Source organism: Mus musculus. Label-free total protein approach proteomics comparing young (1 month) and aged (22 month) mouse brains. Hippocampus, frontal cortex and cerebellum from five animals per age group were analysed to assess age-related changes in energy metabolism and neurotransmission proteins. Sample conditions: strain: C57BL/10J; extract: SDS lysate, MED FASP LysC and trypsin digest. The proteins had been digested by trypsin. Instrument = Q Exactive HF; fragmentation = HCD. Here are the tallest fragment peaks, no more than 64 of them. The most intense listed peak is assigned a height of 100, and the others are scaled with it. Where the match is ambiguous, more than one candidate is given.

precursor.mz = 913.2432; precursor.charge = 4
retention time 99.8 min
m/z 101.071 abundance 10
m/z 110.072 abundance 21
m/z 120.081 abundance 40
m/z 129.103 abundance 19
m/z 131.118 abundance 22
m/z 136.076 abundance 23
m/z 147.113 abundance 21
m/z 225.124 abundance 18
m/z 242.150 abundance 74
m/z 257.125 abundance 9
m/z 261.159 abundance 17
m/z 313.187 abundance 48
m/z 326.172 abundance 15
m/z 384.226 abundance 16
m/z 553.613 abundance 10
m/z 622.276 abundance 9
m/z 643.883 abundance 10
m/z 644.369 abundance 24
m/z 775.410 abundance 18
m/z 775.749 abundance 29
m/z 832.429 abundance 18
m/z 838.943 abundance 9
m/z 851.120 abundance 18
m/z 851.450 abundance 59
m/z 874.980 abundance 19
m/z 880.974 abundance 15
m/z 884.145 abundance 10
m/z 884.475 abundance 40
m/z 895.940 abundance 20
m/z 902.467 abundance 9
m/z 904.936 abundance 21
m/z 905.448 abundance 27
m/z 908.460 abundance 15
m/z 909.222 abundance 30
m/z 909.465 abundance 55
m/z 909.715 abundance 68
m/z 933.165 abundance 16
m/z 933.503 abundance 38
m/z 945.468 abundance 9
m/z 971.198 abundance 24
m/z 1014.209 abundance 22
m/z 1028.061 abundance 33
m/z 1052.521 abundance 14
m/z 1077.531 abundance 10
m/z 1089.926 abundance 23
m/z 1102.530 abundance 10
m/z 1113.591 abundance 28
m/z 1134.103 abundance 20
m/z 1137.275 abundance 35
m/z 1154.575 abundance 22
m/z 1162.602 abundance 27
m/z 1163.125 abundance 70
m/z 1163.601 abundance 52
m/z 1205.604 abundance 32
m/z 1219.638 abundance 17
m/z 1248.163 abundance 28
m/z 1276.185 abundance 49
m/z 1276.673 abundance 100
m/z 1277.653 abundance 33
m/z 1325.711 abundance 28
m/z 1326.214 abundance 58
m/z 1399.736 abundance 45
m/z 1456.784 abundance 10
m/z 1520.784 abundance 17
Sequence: IQAAGGIELFVGGIGPDGHIAFNEPGSSLVSRTRVK, probability 0.90
Elemental formula: C162H261N47O49; Precursor mass error: +1.7 ppm; Bonds covered: 11 of 35; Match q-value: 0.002; Protein: Glucosamine-6-phosphate deaminase 1 (Gnpda1, O88958); Residues: 125-160; Taxon: Mus musculus
Annotated peaks:
101.07 immonium Q
110.07 immonium H
120.08 immonium F
129.10 y1-H2O
147.11 y1
225.12 b2-NH3
242.15 b2
257.13 int AAGG
313.19 b3
384.23 b4
643.88 y12^2+
775.41 y22^3+
775.75 y22^3+ isotope
851.12 y25^3+
884.15 y26^3+
933.17 y27^3+
933.50 y27^3+ isotope
1028.06 y19^2+
1134.10 y21^2+
1162.60 y22^2+
1276.19 y25^2+
1325.71 y26^2+
1326.21 y26^2+ isotope